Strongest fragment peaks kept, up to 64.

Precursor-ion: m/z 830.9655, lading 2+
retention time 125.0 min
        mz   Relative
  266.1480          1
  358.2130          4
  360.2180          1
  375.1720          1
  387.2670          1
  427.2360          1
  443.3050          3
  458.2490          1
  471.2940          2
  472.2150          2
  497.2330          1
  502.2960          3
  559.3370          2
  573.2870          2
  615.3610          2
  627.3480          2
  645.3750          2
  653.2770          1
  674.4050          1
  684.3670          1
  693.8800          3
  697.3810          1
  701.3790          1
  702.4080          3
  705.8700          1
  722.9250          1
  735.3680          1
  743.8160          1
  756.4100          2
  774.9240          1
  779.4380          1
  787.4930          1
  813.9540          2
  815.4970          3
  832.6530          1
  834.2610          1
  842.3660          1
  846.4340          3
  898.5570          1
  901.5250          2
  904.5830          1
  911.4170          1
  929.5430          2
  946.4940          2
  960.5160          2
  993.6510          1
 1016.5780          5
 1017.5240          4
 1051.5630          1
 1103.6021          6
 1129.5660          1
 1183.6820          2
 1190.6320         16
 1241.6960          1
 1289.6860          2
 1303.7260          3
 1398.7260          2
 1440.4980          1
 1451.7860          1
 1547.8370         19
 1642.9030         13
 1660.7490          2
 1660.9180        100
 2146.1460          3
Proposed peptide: LPFLSSSNLSLDVLR
How sure: very high, 99%
PTMs: none; Chemical formula: C75H125N19O23; Theoretical neutral mass: 1659.9196 Da; Bond coverage: 10 of 14; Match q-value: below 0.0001; From protein: Proteasome maturation protein (POMP, Q9Y244); Position in protein: 92-106; Taxon: Homo sapiens; Observed mass: 1659.916 Da
Ion assignments: 387.2670 y3, 502.2960 y4, 702.4080 y6, 815.4970 y7, 929.5430 y8, 1016.5780 y9, 1103.6021 y10, 1190.6320 y11, 1303.7260 y12, 1547.8370 y14, 358.2130 b3, 471.2940 b4, 846.4340 b8, 627.3480 b6-H2O, 1660.9180 prec

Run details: Organism of origin: Homo sapiens. The sample: material: esophageal biopsy. The digest was prepared with trypsin. Acquired on timsTOF Pro 2.